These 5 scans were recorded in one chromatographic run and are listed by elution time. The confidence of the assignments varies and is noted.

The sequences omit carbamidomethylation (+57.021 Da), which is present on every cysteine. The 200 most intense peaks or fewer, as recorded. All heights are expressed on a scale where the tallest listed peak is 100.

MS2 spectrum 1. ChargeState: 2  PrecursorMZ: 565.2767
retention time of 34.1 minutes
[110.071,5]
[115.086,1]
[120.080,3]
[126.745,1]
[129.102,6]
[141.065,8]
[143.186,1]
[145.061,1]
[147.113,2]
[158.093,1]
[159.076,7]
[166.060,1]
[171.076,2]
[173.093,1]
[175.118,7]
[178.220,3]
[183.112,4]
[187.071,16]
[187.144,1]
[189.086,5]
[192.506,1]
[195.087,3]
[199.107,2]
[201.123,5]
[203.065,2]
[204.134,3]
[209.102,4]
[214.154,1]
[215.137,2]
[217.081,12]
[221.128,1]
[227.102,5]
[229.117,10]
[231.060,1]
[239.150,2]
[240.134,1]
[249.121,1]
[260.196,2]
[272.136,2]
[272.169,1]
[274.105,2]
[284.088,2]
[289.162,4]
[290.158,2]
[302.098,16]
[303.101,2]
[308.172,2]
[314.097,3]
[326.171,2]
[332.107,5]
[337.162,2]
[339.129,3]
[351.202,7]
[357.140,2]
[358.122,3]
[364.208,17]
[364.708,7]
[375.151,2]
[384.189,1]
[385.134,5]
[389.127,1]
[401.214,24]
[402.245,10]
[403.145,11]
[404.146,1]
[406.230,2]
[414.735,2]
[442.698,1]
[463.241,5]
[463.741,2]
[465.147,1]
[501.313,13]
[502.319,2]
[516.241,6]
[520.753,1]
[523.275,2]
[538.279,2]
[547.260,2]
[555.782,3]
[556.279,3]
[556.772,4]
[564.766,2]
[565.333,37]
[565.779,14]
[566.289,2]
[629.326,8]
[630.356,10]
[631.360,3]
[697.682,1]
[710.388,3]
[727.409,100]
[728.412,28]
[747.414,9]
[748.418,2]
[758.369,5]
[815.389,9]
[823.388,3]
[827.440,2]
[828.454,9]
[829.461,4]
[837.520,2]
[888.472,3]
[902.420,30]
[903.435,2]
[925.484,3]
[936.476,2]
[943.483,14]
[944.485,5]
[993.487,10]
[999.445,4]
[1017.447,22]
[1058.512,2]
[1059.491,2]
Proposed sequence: ADDTPEVLNR (99%)
PTMs: none
Calculated mass: 1128.5411 Da
Matched intensity: 55%
Bonds covered: 9 of 9
Protein: Phosphatidate cytidylyltransferase 2 (CDS2, O95674)
Marked peaks: 158.093 y1-NH3, 159.076 a2, 175.118 y1, 187.071 b2, 189.086 internal DT-CO, 199.107 internal TP, 201.123 internal EV-CO, 203.065 internal DD-CO, 217.081 internal DT, 227.102 internal PE, 229.117 internal EV, 231.060 internal DD, 272.136 y2-NH3, 274.105 a3, 284.088 b3-H2O, 289.162 y2, 302.098 b3, 303.101 b3 isotope, 314.097 internal DDT-H2O, 326.171 internal PEV, 332.107 internal DDT, 364.208 y6(2+), 364.708 y6(2+) isotope, 375.151 a4, 385.134 b4-H2O, 402.245 y3, 403.145 b4, 404.146 b4 isotope, 414.735 y7(2+), 463.241 y8-H2O(2+), 463.741 y8-H2O(2+) isotope, 501.313 y4, 502.319 y4 isotope, 520.753 y9-H2O(2+), 630.356 y5, 631.360 y5 isotope, 710.388 y6-NH3, 727.409 y6, 728.412 y6 isotope, 823.388 b8-H2O, 828.454 y7, 829.461 y7 isotope, 943.483 y8, 944.485 y8 isotope, 1058.512 y9

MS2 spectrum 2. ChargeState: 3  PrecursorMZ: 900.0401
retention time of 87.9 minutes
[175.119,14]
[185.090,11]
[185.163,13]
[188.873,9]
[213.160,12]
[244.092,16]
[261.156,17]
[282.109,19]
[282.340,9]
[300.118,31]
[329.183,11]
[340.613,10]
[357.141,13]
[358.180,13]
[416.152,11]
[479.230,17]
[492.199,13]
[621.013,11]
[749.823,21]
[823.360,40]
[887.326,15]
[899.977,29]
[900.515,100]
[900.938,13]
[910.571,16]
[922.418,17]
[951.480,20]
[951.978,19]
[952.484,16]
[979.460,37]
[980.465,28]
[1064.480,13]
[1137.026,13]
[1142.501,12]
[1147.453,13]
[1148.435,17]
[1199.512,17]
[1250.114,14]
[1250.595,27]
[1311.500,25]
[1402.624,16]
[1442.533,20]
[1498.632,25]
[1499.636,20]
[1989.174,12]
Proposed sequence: ETCNPSDTFFPSDGYGVDQTSMNK picked at isotope +1 (90%)
PTMs: only the fixed ones
Calculated mass: 2696.1007 Da
Matched intensity: 38%
Bonds covered: 8 of 23
Protein: Oxygen-regulated protein 1 (RP1, P56715)
Marked peaks: 261.156 y2, 282.109 internal PSD-H2O, 300.118 internal PSD, 357.141 internal PSDG, 479.230 y4, 749.823 y14(2+), 823.360 y7, 887.326 b8-H2O, 922.418 y8, 979.460 y9, 980.465 y9 isotope, 1142.501 y10, 1199.512 y11, 1498.632 y14, 1499.636 y14 isotope

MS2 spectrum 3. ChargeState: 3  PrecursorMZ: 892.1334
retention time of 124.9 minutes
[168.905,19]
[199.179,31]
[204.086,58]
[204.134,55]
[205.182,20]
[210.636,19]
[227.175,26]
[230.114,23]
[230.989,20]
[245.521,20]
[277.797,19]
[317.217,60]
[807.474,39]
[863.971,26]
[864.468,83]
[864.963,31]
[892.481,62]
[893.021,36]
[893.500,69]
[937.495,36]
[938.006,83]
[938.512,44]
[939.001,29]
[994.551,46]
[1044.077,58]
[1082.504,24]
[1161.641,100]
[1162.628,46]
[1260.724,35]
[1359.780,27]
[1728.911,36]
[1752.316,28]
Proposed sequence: DSTGARVIFPAAEDKDQ(deam)DLITIIGK (40%); else DSTGAR(cit)VIFPAAEDKDQDLITIIGK (35%)
Marked peaks (first sequence): 204.134 y2, 230.114 internal TGA, 317.217 y3, 864.468 y16(2+), 864.963 y16(2+) isotope, 938.006 y17(2+), 938.512 y17(2+) isotope, 994.551 y18(2+), 1044.077 y19(2+)

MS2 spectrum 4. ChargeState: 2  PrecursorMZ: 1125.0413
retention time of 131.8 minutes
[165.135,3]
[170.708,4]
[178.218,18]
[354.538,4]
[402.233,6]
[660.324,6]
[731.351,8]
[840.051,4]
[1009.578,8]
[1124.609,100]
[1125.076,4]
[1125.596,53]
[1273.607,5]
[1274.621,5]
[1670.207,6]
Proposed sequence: AATFLEDVQNWELAEEGPTK picked at isotope +1 (60%)
Marked peaks: 402.233 y4, 660.324 y6, 731.351 y7, 1273.607 y11, 1274.621 y11 isotope

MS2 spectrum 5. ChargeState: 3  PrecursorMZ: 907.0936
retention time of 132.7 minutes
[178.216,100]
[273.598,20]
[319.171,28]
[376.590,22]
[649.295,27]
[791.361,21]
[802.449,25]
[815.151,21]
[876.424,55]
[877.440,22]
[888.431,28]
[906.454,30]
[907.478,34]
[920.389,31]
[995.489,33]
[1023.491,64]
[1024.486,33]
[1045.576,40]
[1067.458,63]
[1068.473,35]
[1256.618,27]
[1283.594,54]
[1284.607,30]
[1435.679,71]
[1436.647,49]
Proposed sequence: YRVDDVQFPYPASIFEVEEDSGR picked at isotope +1 (90%)
PTMs: none
Calculated mass: 2717.2609 Da
Matched intensity: 50%
Bonds covered: 8 of 22
Protein: Protocadherin-15 (PCDH15, Q96QU1)
Marked peaks: 319.171 y3, 649.295 b5, 791.361 y7, 876.424 b7, 920.389 y8, 1023.491 b8, 1024.486 b8 isotope, 1067.458 y9, 1283.594 b10, 1284.607 b10 isotope, 1435.679 y13

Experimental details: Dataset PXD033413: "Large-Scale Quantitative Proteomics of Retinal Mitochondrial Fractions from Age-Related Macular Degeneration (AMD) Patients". Sample: Homo sapiens. RPE pellets freeze/thawed, differential centrifugation to organelle-enriched fraction; surfactant cocktail extraction, precipitation, on-pellet tryptic digestion; nano-LC (65 cm C18, 180 min) Orbitrap Fusion Lumos DDA, HCD, 240k MS1 (IonStar label-free). The proteins had been digested by trypsin. Instrument for these spectra: Orbitrap Fusion Lumos.